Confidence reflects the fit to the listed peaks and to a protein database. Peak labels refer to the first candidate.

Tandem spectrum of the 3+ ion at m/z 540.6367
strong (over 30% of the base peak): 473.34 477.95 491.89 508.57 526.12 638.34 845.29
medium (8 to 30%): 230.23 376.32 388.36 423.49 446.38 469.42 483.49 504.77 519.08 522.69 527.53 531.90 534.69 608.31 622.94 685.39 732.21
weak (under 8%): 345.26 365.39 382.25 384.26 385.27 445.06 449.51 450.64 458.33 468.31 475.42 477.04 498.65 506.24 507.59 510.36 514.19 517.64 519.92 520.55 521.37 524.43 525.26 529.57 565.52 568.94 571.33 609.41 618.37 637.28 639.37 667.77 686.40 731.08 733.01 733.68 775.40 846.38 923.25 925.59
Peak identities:
345.26,b1+
376.32,y1+
388.36,y4++ or y7+++
423.49,b5++
458.33,b2+
468.31,y5++
491.89,b6++
525.26,y6++
534.69,parent-H2O+++
571.33,b3+
622.94,b8++
638.34,y3+
639.37,y3+ isotope
685.39,b4+
686.40,b4+ isotope
775.40,y4+
845.29,b5+
846.38,b5+ isotope
Sequence: (+229.16)-DLINC(+57.02)HVYK(+229.16) (0.99)
Monoisotopic mass: 1618.8907 Da | Bonds covered: 7 of 8 | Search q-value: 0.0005 | Protein's organism: Homo sapiens | Precursor neutral mass: 1618.888 Da | Order not shown by the fragments: V7-Y8

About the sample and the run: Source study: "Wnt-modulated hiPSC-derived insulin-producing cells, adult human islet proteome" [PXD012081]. In terms of species, the sample is from Homo sapiens. Cleavage enzyme: trypsin. Instrument: Orbitrap Fusion, CID. Fragment tolerance: 0.5 m/z.